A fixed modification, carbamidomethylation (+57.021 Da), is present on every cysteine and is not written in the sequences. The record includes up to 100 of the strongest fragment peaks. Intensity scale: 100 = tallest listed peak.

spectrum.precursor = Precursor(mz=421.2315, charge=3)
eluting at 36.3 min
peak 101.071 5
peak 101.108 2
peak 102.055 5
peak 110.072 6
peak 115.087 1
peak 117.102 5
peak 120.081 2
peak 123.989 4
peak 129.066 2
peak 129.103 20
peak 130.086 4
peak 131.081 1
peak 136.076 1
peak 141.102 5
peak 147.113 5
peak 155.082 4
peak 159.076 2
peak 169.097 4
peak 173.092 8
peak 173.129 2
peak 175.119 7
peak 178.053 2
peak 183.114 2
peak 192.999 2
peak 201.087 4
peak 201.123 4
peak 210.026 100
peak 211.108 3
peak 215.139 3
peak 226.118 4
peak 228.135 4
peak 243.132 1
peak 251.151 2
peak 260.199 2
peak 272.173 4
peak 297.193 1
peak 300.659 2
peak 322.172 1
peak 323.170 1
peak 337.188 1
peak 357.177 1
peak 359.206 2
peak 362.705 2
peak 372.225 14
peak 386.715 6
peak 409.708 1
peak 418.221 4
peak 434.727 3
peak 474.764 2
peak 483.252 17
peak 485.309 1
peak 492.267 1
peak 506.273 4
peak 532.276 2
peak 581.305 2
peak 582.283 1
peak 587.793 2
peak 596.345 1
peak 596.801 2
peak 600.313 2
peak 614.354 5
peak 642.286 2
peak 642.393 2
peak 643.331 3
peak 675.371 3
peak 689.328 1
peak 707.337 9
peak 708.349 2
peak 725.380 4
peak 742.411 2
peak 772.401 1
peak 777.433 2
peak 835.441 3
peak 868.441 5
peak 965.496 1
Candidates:
1. KPAPPQHFSPR | 0.99
Modifications: none
Calculated monoisotopic mass: 1260.6727 Da
Matched intensity: 18%
Bonds covered: 7 of 10
From protein: Ubiquitin carboxyl-terminal hydrolase 36 (USP36, Q9P275)
Protein's organism: Homo sapiens
Measured neutral mass: 1260.673 Da
Order not fixed by the main ion series: K1-A3, P5-Q6
Fragment annotation:
mz,ion
175.119,y1
272.173,y2
359.206,y3
506.273,y4
643.331,y5
322.172,y5++
868.441,y7
434.727,y7++
965.496,y8
483.252,y8++
297.193,b3
101.108,a1
101.071,imm Q
110.072,imm H
120.081,imm F

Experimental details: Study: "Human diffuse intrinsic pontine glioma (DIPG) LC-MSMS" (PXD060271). In terms of species, the sample is from Homo sapiens. Experimental condition: material: cells; extract: anti-Flag immunoprecipitation. The peptides come from proteins digested with trypsin. Run on Q Exactive HF, fragmented with HCD.